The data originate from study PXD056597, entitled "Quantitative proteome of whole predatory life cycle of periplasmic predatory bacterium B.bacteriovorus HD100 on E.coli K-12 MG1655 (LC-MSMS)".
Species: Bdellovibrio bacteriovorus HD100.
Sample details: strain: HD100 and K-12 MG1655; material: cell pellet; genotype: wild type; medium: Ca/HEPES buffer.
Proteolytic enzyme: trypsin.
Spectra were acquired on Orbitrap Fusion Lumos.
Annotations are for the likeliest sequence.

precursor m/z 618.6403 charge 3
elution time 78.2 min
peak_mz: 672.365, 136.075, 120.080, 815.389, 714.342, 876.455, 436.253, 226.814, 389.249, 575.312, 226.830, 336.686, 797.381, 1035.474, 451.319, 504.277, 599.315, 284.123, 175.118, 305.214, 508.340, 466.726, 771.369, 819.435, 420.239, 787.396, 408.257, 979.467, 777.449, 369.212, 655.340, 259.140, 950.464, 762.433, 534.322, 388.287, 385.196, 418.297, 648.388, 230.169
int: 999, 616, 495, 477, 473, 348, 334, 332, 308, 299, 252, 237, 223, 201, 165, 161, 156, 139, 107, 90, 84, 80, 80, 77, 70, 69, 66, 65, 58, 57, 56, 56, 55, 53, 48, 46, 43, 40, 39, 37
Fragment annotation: y1 +R = 175.118, y3 +LT = 389.249, y4 +D = 504.277, y5 +A = 575.312, y6 +P = 672.365, y6++ = 336.686, y7 +F = 819.435, y8 +G = 876.455, b1 +(+304.21)-M = 436.253, b2 +Y = 599.315, b3 +D = 714.342, b4 +T = 815.389, b6 +YG = 1035.474, y2-NH3 = 259.140, y6-NH3 = 655.340, b4-H2O = 797.381, a1 = 408.257, a4 = 787.396, int PAD = 284.123, imm F = 120.080, imm Y = 136.075, whole tag = 305.214
Putative peptide: (+304.21)-MYDTYGFPADLTR, 0.99
Modified residues: a TMTpro tag on the N-terminus
Formula: C78[13C]7H125N17[15N]2O25S
Mass error: +0.0 ppm
Explained intensity: 79%
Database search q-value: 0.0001
Source protein: Alanine--tRNA ligase (alaS, P61698)
Stretches of unproven order: L11-T12